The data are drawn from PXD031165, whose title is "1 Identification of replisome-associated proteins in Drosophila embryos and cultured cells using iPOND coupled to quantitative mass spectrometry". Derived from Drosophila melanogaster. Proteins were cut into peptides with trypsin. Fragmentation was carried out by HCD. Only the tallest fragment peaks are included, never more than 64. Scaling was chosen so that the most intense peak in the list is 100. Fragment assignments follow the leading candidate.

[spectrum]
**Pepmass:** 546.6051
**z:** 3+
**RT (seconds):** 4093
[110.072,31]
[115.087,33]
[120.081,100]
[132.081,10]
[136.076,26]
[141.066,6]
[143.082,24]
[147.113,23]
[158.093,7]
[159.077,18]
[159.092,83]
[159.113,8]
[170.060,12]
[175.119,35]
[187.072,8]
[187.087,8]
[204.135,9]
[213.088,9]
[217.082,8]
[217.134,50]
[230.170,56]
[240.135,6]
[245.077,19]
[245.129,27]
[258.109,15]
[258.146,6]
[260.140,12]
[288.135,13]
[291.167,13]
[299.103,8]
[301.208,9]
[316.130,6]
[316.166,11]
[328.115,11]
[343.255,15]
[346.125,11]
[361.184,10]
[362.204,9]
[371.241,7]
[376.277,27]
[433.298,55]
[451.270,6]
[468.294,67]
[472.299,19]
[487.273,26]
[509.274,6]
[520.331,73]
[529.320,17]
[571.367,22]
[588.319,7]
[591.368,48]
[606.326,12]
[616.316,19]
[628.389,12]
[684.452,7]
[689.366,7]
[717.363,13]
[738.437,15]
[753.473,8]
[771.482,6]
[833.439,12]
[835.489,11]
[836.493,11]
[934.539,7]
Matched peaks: 115.087 a2; 120.081 F immonium; 143.082 b2; 159.092 W immonium; 230.170 cleaved tag; 258.109 b3; 316.166 internal PFA; 328.115 internal DET-H2O; 346.125 internal DET; 376.277 y1; 433.298 y2; 520.331 y3; 591.368 y4; 738.437 y5; 835.489 y6; 836.493 y6 M+1
Match: AADETWEPFASGK[+229.1629]
How sure: 99%
Close rivals: none found
Modifications: a TMT 6/10/11-plex tag on K13
Calculated mass: 1636.7936 Da
Error: -0.1 ppm
Bonds covered: 8 of 12
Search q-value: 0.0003
Source protein: Transthyretin (TTR, O46375)
Position in protein: 56-68
Precursor neutral mass: 1636.793 Da